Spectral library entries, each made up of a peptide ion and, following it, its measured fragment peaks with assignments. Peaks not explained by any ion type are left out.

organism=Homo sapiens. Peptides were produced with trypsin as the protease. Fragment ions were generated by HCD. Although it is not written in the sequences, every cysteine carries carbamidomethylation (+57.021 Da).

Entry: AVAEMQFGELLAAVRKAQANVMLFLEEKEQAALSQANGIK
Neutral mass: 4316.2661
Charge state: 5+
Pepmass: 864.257
  143.117 = 999 (a2)
  171.112 = 545 (b2)
  717.386 = 394 (y7)
  201.086 = 350 (int(AE))
  901.507 = 286 (y9)
  260.105 = 234 (int(MQ))
  830.470 = 231 (y8)
  972.542 = 224 (y10)
  242.149 = 166 (b3)
  502.296 = 137 (y5)
  173.091 = 133 (int(AE-CO))
  129.102 = 120 (y1-H2O)
  1100.602 = 116 (y11)
  120.081 = 109 (F immonium)
  332.126 = 96 (int(AEM))
  300.154 = 96 (int(VAE))
  431.259 = 95 (y4)
  371.192 = 92 (b4)
  317.217 = 86 (y3)
  630.360 = 85 (y6)
  938.494 = 66 (y17++)
  1083.574 = 65 (y11-NH3)
  187.071 = 63 (int(GE))
  334.138 = 58 (int(FGE))
  679.377 = 57 (y13++)
  1357.736 = 53 (y13)
  613.332 = 51 (y6-NH3)
  147.112 = 50 (y1)
  343.196 = 47 (a4)
  233.164 = 44 (int(LF-CO))
  1486.788 = 42 (y14)
  1060.555 = 40 (y19++)
  460.185 = 39 (int(AEMQ))
  743.893 = 37 (y14++)
  995.030 = 36 (y18++)
  808.422 = 36 (y15++)
  261.159 = 35 (int(LF))
  1043.568 = 35 (y29+++)
  447.225 = 35 (int(FGEL))
$$$$
How sure: 99%

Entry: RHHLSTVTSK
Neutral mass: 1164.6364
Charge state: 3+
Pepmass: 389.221
  110.072 = 999 (H immonium)
  431.229 = 879 (b3)
  129.103 = 850 (y1-H2O)
  147.114 = 626 (y1)
  622.347 = 534 (y6)
  294.169 = 505 (b2)
  216.118 = 366 (b3++)
  335.195 = 350 (y3)
  130.088 = 326 (y1-NH3)
  357.695 = 283 (b6-H2O++)
  201.125 = 276 (int(LS))
  234.146 = 250 (y2)
  316.178 = 237 (b5++)
  173.130 = 170 (int(LS-CO))
  735.422 = 170 (y7)
  434.263 = 165 (y4)
  383.552 = 162 (precursor-NH3+++)
  535.314 = 161 (y5)
  383.218 = 158 (precursor-H2O+++)
  272.663 = 108 (b4++)
  207.113 = 98 (b3-H2O++)
  407.231 = 75 (b7-H2O++)
  457.753 = 74 (b8-H2O++)
  544.318 = 72 (b4)
  112.088 = 71 (R-NH3 immonium)
  416.237 = 58 (b7++)
$$$$
How sure: 99%

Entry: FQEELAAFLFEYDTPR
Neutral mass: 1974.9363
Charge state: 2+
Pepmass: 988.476
  1258.623 = 999 (y10)
  927.426 = 947 (y7)
  120.081 = 944 (F immonium)
  1187.562 = 918 (y9)
  276.135 = 831 (b2)
  1329.641 = 807 (y11)
  1040.507 = 723 (y8)
  373.219 = 505 (y3)
  405.177 = 404 (b3)
  780.353 = 383 (y6)
  1571.803 = 225 (y13)
  651.306 = 221 (y5)
  1442.727 = 213 (y12)
  1700.832 = 209 (y14)
  272.171 = 169 (y2)
  534.219 = 149 (b4)
  255.145 = 137 (y2-NH3)
  258.108 = 128 (int(QE))
  372.174 = 113 (int(EEL))
$$$$
How sure: 99%